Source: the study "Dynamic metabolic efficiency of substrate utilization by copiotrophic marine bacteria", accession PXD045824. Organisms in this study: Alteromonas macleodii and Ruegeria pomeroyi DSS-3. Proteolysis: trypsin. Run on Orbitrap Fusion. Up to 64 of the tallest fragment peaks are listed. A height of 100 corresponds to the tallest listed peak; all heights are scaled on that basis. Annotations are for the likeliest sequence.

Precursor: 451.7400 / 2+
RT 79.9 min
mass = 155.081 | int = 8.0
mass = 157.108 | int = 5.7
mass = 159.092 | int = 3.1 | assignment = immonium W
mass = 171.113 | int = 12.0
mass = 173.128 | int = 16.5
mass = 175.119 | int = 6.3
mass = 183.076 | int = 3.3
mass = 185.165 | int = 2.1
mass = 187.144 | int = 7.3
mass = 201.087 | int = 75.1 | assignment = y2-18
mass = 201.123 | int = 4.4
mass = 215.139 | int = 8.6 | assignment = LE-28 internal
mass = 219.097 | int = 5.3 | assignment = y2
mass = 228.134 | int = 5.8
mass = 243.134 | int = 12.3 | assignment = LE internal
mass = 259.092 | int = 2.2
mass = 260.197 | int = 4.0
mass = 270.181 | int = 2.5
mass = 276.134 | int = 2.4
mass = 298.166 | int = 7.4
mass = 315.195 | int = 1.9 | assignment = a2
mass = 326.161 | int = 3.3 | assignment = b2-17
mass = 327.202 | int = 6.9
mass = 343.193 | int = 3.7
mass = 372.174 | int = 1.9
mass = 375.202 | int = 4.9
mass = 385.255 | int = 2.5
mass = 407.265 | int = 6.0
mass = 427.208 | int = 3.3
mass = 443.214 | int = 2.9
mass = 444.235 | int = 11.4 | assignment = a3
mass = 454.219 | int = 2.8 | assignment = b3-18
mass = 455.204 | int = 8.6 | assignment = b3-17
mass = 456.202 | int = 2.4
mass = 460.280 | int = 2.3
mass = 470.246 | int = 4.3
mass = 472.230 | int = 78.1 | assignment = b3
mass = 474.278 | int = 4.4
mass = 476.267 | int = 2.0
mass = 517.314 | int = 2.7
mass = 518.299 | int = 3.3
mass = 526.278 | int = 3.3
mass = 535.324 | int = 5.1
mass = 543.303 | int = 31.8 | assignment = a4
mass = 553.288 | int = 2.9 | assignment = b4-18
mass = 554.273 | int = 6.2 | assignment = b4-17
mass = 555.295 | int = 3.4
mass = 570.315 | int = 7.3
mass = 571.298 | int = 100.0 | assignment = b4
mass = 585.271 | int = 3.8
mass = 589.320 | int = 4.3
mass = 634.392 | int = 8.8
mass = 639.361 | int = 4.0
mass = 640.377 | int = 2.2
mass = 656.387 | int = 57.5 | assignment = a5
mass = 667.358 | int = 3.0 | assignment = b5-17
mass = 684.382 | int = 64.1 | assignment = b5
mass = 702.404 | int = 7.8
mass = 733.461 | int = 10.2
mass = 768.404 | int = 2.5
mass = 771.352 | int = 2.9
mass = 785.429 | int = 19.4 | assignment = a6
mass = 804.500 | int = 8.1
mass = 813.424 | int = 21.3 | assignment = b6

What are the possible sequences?
RWEVLEA (99%)

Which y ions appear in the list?
y2.

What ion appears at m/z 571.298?
m/z 571.298 is identified as b4, representing the first 4 residues (RWEV), charge 1+.

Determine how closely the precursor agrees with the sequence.
The theoretical value, m/z 451.7402, yields a relative error of -0.4 ppm.

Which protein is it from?
Small ribosomal subunit protein uS17 (rpsQ, Q5LW49, Ruegeria pomeroyi), residues 70 to 76.